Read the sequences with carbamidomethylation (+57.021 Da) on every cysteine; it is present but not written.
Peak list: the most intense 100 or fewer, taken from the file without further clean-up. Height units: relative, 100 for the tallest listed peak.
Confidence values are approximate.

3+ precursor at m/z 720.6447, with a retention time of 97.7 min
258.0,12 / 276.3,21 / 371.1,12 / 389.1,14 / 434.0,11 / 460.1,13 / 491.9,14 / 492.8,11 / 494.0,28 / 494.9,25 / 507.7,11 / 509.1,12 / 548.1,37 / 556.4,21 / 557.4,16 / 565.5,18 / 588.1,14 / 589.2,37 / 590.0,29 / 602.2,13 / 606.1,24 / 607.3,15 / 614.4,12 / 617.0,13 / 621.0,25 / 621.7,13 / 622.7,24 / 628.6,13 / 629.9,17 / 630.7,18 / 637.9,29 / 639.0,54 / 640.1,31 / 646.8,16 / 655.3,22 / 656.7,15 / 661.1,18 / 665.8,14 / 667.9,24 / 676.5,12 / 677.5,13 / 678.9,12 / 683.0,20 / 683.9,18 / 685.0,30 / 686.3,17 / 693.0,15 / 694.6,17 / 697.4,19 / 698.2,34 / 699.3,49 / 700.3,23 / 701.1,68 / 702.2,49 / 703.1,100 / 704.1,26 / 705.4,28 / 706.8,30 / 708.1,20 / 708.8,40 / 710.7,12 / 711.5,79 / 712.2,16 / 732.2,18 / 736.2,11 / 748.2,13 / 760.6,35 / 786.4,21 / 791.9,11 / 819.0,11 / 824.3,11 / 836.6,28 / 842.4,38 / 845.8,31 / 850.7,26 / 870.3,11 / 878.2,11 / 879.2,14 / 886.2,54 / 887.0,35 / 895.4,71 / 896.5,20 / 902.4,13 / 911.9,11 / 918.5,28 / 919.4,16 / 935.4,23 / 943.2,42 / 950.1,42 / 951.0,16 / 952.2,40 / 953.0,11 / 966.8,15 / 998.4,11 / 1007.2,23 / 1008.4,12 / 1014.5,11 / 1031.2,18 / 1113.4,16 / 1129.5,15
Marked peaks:
276.3	y2
389.1	y3
460.1	y4
589.2	y5
1014.5	y8
1129.5	y9
629.9	y10^2+
686.3	y11^2+
895.4	y15^2+
952.2	y16^2+
902.4	b9
786.4	b14^2+
886.2	b16^2+
943.2	b17^2+
Match: SGLIDDMGIEDM(ox)M(ox)MEALEK
Chance of being right: 25%
Other candidates: SGLIDDM(ox)GIEDM(ox)MMEALEK 25%; SGLIDDMGIEDM(ox)MM(ox)EALEK 15%; SGLIDDM(ox)GIEDMM(ox)MEALEK 15%; other 20%
Positional isomers that this scan does not fully resolve.
Precursor neutral mass: 2158.912 Da

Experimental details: Protease for the digest: trypsin. Tandem mass spectra were obtained by CID. Fragments were measured at unit resolution, so match them within 0.5 m/z.